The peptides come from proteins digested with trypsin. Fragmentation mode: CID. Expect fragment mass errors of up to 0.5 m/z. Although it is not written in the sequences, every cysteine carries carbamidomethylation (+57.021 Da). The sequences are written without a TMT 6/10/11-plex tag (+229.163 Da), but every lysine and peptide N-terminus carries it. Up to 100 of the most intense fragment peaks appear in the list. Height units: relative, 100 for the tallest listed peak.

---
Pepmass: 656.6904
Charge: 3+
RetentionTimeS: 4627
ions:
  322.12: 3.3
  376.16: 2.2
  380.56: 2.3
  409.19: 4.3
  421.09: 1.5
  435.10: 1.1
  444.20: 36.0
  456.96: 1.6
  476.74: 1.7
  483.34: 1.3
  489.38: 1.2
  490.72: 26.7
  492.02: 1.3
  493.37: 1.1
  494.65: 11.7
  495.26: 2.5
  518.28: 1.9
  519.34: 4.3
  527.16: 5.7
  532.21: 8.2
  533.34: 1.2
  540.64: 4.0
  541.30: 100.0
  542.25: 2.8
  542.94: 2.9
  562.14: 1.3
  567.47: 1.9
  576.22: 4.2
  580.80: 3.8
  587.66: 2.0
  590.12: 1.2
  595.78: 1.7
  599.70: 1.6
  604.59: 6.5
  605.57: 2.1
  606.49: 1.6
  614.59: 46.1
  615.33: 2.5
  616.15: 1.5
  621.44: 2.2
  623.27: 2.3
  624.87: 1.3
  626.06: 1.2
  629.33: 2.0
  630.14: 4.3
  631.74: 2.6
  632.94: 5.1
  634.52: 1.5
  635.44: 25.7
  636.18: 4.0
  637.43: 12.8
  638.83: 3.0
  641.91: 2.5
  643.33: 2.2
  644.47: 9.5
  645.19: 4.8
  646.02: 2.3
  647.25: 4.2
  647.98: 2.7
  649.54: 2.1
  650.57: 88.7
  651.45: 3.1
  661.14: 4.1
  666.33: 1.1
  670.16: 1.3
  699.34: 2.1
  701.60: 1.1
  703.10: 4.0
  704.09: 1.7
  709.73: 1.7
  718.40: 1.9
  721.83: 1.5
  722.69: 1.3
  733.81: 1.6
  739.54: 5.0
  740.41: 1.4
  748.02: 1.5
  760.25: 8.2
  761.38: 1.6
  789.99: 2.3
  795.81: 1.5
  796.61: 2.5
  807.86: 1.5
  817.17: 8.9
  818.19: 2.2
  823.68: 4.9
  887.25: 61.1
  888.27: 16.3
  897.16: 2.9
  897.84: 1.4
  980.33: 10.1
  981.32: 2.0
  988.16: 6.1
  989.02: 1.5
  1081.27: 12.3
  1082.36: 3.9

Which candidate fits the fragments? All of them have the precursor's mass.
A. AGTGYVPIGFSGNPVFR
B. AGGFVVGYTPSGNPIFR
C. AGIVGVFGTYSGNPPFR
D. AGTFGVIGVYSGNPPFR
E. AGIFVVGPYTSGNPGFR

It is B, AGGFVVGYTPSGNPIFR. b and y ions matched to peaks: 8 for A, 18 for B, 4 for C, 4 for D and 5 for E.

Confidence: very high
Peaks accounted for:
322.12,y2
444.20,y8^2
490.72,b8^2
494.65,y9^2
532.21,y4
533.34,y4 M+1
541.30,b9^2
576.22,y10^2
604.59,y11^2
650.57,parent-H2O^3
661.14,b5
703.10,y6
704.09,y6 M+1
760.25,b6
761.38,b6 M+1
817.17,b7
818.19,b7 M+1
887.25,y8
888.27,y8 M+1
980.33,b8
981.32,b8 M+1
1081.27,b9
1082.36,b9 M+1